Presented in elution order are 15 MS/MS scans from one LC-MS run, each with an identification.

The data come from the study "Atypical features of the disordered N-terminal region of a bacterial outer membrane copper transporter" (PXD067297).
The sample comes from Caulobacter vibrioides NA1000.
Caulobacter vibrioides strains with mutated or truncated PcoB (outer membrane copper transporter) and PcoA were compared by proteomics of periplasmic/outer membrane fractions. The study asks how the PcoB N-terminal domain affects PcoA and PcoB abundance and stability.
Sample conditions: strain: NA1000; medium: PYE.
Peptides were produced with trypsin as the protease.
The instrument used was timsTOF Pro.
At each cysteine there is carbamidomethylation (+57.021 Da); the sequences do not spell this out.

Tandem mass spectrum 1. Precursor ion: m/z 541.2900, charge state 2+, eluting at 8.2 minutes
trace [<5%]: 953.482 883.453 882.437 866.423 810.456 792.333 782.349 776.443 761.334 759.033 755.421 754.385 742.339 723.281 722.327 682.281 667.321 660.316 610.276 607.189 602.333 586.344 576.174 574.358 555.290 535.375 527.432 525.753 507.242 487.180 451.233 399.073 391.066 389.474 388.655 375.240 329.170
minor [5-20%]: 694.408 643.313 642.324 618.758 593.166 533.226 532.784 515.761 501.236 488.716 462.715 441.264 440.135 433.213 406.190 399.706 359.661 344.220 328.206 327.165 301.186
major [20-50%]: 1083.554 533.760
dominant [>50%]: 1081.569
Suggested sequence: KAQQADPAPR
Estimated confidence: very likely
Residues the ladder does not order: Q4-A5, P7-R10
Peak identities: 555.290: y5, 754.385: y7, 882.437: y8, 953.482: y9, 642.324: b6, 433.213: y8-NH3^2+, 532.784: parent-NH3^2+, 1081.569: parent

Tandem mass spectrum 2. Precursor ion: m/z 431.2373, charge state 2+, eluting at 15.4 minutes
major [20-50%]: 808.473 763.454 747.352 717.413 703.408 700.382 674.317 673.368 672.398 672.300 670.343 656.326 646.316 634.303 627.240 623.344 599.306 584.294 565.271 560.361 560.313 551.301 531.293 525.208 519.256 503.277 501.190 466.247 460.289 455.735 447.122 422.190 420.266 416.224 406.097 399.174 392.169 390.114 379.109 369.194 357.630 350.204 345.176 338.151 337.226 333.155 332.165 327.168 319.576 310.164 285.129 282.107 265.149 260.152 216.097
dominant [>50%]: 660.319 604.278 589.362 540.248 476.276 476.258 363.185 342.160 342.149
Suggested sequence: GSQILTDK
Estimated confidence: near certain
Residues the ladder does not order: G1-S2, T6-K8
Peak identities: 363.185: y3, 476.276: y4, 589.362: y5, 717.413: y6, 345.176: y3-H2O, 700.382: y6-NH3, 350.204: y6-H2O^2+

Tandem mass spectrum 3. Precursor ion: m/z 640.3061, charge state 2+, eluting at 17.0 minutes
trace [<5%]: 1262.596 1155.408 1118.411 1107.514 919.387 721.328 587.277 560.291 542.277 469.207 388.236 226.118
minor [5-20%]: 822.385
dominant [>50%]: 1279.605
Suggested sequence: ATAVDFDGDGRR
Estimated confidence: very likely
Residues the ladder does not order: A1-T2, A3-V4, F6-D7, G8-D9, G10-R12
Peak identities: 388.236: y3, 560.291: y5, 822.385: y7, 469.207: y8^2+, 1107.514: y10, 542.277: y5-H2O, 919.387: y8-H2O, 226.118: b3-H2O, 587.277: b6-H2O, 1279.605: parent

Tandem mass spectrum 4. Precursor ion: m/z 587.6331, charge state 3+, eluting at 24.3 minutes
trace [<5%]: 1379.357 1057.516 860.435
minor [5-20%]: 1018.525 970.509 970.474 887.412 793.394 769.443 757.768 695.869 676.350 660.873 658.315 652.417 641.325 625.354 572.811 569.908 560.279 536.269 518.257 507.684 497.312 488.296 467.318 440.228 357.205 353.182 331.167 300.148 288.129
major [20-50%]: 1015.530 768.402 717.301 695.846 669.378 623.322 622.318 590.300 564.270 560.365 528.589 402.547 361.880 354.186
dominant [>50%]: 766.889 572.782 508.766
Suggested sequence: EVAAFVEKPDQATAER
Estimated confidence: very likely
Residues the ladder does not order: E1-V2, P9-R16
Peak identities: 887.412: y8, 1015.530: y9, 572.782: y10^2+, 622.318: y11^2+, 695.846: y12^2+, 766.889: y14^2+, 518.257: b5, 658.315: y6-NH3, 564.270: y10-NH3^2+, 353.182: b4-H2O

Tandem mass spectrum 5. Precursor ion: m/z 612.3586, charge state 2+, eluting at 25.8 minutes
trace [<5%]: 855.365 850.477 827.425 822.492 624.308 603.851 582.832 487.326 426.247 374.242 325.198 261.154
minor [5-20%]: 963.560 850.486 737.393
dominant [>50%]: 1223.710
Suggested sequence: RPAPSDLILNK
Estimated confidence: near certain
Residues the ladder does not order: R1-A3, P4-D6, N10-K11
Peak identities: 261.154: y2, 374.242: y3, 487.326: y4, 325.198: b3, 624.308: b6, 737.393: b7, 850.477: b8, 963.560: b9, 603.851: parent-NH3^2+, 1223.710: parent

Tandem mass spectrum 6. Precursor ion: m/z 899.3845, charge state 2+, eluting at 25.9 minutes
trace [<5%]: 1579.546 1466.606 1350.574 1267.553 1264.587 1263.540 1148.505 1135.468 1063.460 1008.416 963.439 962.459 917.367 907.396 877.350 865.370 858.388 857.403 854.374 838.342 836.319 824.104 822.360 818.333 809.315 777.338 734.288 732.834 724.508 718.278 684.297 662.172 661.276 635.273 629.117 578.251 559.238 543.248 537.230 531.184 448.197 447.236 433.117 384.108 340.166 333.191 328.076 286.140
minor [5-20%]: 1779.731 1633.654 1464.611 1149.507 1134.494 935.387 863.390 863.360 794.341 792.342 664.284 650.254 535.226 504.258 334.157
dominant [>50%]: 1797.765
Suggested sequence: FWNSDGEVAGACGNGTR
Estimated confidence: near certain
Residues the ladder does not order: F1-W2, G6-E7, G15-R17
Peak identities: 333.191: y3, 447.236: y4, 504.258: y5, 664.284: y6, 792.342: y8, 863.390: y9, 962.459: y10, 1148.505: y12, 1263.540: y13, 1350.574: y14, 1464.611: y15, 334.157: b2, 448.197: b3, 535.226: b4, 650.254: b5, 836.319: b7, 935.387: b8, 1063.460: b10, 1134.494: b11, 1633.654: y16-NH3, 917.367: b8-H2O, 907.396: a8, 1797.765: parent, 286.140: int GEV

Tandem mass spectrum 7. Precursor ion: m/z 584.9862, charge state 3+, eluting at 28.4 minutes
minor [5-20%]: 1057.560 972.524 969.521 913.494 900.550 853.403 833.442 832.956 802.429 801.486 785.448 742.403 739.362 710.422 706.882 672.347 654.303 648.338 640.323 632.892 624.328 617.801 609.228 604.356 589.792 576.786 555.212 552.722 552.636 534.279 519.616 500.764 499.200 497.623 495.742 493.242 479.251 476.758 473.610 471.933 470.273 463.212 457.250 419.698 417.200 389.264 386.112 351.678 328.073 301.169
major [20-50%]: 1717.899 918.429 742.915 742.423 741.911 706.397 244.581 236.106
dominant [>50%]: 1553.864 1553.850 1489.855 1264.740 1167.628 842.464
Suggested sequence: AQAAM(+15.99)GIGHVQTAAAVLK
Estimated confidence: very likely
Residues the ladder does not order: A1-Q2, G6-H9, Q11-K18
Peak identities: 801.486: y8, 900.550: y9, 1264.740: y13, 706.397: y14^2+, 741.911: y15^2+, 1553.850: y16, 853.403: b9, 1489.855: y16-CH4SO, 617.801: b13-H2O^2+

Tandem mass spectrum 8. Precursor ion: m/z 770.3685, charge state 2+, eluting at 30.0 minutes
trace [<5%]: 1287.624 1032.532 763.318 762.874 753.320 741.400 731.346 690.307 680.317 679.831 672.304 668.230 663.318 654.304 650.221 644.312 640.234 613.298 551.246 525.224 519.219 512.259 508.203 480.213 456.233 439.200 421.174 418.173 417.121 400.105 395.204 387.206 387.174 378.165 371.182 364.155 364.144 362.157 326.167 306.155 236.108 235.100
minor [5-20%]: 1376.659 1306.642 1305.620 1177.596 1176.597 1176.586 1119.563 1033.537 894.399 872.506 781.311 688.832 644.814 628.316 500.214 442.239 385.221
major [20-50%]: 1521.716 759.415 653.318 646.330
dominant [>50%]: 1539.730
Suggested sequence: YAEGSCLIGFGHTK
Estimated confidence: near certain
Residues the ladder does not order: G9-F10, H12-K14
Peak identities: 385.221: y3, 442.239: y4, 646.330: y6, 759.415: y7, 872.506: y8, 1032.532: y9, 1119.563: y10, 1176.586: y11, 1305.620: y12, 653.318: y12^2+, 1376.659: y13, 688.832: y13^2+, 364.155: b3, 421.174: b4, 508.203: b5, 668.230: b6, 781.311: b7, 894.399: b8, 628.316: y6-H2O, 741.400: y7-H2O, 1287.624: y12-H2O, 644.312: y12-H2O^2+, 644.814: y12-NH3^2+, 679.831: y13-H2O^2+, 680.317: y13-NH3^2+, 650.221: b6-H2O, 763.318: b7-H2O, 753.320: a7, 1539.730: parent, 387.206: int CLI, 418.173: int GSCL, 1033.537: y9 isotope, 1177.596: y11 isotope

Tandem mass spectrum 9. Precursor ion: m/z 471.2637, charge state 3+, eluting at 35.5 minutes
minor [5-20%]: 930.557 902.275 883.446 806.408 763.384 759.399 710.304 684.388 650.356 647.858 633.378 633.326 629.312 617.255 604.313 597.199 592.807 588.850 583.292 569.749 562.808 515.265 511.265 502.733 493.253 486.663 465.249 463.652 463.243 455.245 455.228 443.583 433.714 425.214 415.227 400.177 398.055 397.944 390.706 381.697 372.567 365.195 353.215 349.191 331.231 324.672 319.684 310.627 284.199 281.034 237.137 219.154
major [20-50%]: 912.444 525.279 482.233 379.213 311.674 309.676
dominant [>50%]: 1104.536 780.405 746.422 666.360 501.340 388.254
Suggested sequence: TSVHGAINMLGLAK
Estimated confidence: near certain
Residues the ladder does not order: T1-V3, A6-I7, L12-A13
Peak identities: 331.231: y3, 388.254: y4, 501.340: y5, 746.422: y7, 930.557: y9, 562.808: y11^2+, 425.214: b4, 482.233: b5, 666.360: b7, 780.405: b8, 390.706: b8^2+, 633.326: b13^2+, 365.195: y7-NH3^2+, 324.672: b7-H2O^2+, 763.384: b8-NH3, 381.697: b8-H2O^2+, 284.199: int LGL

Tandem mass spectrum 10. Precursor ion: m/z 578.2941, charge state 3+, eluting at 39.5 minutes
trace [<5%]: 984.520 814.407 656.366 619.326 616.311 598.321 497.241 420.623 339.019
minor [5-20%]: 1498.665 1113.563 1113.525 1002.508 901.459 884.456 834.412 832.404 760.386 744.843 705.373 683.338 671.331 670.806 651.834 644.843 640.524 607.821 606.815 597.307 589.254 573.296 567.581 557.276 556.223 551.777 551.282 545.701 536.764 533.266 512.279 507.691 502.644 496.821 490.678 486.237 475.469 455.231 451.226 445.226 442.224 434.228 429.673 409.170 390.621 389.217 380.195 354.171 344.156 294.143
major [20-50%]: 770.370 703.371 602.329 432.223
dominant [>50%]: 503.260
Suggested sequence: AGVESGLSSIETVAAEGR
Estimated confidence: very likely
Residues the ladder does not order: A1-I10, A15-R18
Peak identities: 432.223: y4, 503.260: y5, 602.329: y6, 703.371: y7, 832.404: y8, 901.459: b10, 344.156: y3-NH3, 486.237: y5-NH3, 814.407: y8-H2O, 551.282: y11-H2O^2+, 551.777: y11-NH3^2+, 607.821: y12-H2O^2+, 683.338: b8-H2O, 770.370: b9-H2O, 1113.525: b12-H2O

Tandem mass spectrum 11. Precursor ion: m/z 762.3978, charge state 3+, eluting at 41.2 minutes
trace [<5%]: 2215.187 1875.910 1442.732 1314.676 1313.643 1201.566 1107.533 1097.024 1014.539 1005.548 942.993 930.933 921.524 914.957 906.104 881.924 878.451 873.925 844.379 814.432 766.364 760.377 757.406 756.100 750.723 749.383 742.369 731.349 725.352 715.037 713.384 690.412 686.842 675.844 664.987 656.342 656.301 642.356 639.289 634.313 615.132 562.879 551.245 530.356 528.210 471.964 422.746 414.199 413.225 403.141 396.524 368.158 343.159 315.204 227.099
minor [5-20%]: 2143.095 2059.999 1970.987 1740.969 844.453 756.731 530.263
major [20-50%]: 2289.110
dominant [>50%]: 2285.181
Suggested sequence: AADGETLHYEILKPIGFDPAK
Estimated confidence: very likely
Residues the ladder does not order: G4-E5, H8-L12, P14-I15, G16-D18, P19-K21
Peak identities: 315.204: y3, 634.313: y6, 844.453: y8, 814.432: y14^2+, 1740.969: y15, 921.524: y16^2+, 1014.539: y18^2+, 2143.095: y19, 715.037: y19^3+, 1313.643: b12, 1970.987: b18, 1005.548: y18-H2O^2+, 756.731: parent-NH3^3+, 2285.181: parent, 530.263: int PIGFD

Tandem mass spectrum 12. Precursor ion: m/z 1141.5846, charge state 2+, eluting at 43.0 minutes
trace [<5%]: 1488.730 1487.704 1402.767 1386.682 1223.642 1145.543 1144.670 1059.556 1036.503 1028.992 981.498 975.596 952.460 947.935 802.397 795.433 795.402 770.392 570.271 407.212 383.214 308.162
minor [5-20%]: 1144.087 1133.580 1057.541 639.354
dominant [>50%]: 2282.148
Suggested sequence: AVASPAAAGVTYELGGPTVYTMR
Estimated confidence: very likely
Residues the ladder does not order: A1-A8, G9-V10, E13-L14, G15-P17, T18-V19, T21-R23
Peak identities: 407.212: y3, 570.271: y4, 770.392: y6, 981.498: y9, 1386.682: y12, 1487.704: y13, 639.354: b8, 795.433: b10, 1059.556: b12

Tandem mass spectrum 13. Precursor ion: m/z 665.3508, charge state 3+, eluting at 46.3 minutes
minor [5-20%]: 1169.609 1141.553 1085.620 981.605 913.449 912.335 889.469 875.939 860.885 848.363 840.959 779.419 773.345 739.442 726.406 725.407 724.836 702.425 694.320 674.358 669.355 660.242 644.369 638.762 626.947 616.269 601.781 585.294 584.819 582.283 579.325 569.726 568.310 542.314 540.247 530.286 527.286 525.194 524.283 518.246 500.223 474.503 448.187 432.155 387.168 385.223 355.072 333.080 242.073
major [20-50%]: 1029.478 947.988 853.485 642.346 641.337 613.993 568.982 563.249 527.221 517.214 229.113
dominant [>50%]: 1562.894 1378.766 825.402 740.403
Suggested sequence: VGCDLAPLSDILVGQAHTK
Estimated confidence: near certain
Residues the ladder does not order: G2-D4, P7-L8, D10-I11, G14-A16, H17-K19
Peak identities: 385.223: y3, 641.337: y6, 740.403: y7, 853.485: y8, 584.819: y11^2+, 1378.766: y13, 725.407: y14^2+, 1562.894: y15, 947.988: y18^2+, 432.155: b4, 616.269: b6, 913.449: b9, 1141.553: b11, 527.221: b5-H2O

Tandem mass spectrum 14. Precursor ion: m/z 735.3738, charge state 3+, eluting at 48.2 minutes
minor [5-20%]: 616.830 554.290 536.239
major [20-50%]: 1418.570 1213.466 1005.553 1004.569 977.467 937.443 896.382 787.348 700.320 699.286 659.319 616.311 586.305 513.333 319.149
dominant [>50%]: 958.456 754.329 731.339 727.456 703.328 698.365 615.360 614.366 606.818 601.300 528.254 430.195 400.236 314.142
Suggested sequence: NQWVAVGGYPGANYLTLGAPR
Estimated confidence: very likely
Residues the ladder does not order: N1-V4, A5-V6, G7-A12, N13-Y14, T16-L17, G18-R21
Peak identities: 400.236: y4, 614.366: y6, 727.456: y7, 1004.569: y9, 528.254: b4, 698.365: b6, 606.818: y12-NH3^2+, 958.456: b9-NH3, 616.311: int PGANYL

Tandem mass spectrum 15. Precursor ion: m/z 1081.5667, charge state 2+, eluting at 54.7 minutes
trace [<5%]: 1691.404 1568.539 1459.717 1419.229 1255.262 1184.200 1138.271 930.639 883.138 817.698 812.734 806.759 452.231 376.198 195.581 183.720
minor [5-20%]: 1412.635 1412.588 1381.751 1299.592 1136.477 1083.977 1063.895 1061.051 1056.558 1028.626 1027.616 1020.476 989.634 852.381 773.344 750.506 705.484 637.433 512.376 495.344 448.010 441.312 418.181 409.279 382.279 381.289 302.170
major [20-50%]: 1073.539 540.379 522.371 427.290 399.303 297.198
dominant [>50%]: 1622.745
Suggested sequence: LLSLLPLGGYDPAAEAEYNR
Estimated confidence: very likely
Residues the ladder does not order: L1-L4, G8-Y10, P12-A13, E15-E17, Y18-R20
Peak identities: 452.231: y3, 852.381: y7, 1020.476: y9, 1412.588: y13, 1622.745: y15, 427.290: b4, 540.379: b5, 637.433: b6, 750.506: b7, 1027.616: b10, 1381.751: b14, 409.279: b4-H2O, 522.371: b5-H2O, 512.376: a5, 1028.626: b10 isotope